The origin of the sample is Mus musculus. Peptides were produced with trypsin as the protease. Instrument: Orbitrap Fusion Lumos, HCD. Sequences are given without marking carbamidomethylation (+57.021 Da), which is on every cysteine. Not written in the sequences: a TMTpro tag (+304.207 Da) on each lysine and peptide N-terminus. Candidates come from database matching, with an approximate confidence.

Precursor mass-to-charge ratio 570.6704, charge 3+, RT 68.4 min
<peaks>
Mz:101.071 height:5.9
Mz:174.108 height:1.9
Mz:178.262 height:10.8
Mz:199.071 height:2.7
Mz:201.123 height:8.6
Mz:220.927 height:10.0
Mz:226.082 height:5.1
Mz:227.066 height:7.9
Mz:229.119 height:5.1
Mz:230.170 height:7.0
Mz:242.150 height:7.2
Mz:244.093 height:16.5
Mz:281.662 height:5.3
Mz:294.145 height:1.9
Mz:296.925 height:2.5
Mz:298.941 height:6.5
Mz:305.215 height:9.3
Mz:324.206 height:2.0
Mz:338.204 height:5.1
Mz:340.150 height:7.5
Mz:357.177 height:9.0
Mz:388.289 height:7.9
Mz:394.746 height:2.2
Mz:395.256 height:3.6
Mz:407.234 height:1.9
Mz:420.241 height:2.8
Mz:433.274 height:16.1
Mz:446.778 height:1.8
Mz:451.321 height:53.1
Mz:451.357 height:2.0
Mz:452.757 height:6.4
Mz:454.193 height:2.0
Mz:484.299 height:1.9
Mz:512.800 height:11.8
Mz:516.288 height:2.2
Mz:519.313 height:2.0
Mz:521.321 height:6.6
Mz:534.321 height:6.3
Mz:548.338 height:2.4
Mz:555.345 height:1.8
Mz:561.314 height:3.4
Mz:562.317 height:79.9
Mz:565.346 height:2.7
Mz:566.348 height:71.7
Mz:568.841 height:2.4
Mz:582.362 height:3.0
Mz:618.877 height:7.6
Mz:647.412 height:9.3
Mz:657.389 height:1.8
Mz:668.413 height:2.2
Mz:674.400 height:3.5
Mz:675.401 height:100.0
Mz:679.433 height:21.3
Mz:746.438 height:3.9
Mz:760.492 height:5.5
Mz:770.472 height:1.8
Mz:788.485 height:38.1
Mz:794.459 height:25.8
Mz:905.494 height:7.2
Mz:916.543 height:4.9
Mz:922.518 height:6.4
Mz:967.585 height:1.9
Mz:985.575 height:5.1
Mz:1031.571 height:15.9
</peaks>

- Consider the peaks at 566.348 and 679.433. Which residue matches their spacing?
  gap=113.085; residue=leucine or isoleucine (L/I); residue mass=113.084

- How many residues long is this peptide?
  A total of 9 residues.

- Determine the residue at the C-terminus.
  That is lysine (K).

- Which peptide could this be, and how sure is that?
  QELLQDLDK
Assignment confidence: 99%

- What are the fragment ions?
  451.321 [y1] | 566.348 [y2] | 679.433 [y3] | 794.459 [y4] | 922.518 [y5] | 433.274 [b1] | 562.317 [b2] | 675.401 [b3] | 788.485 [b4] | 916.543 [b5] | 1031.571 [b6] | 548.338 [y2-H2O] | 905.494 [y5-NH3] | 452.757 [y5-H2O^2] | 657.389 [b3-H2O] | 770.472 [b4-H2O] | 534.321 [a2] | 647.412 [a3] | 760.492 [a4] | 201.123 [internal DL-CO] | 229.119 [internal DL] | 242.150 [internal LQ] | 244.093 [internal QD] | 357.177 [internal LQD] | 101.071 [immonium Q] | 305.215 [tag ion]

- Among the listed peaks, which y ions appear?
  y1, y2, y3, y4 and y5.

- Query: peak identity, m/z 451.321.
  That's y1 at m/z 451.321, in other words the last residue (K), charge 1+.

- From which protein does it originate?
  Large ribosomal subunit protein mL64 (Gadd45gip1, Q9CR59), residues 176 to 184.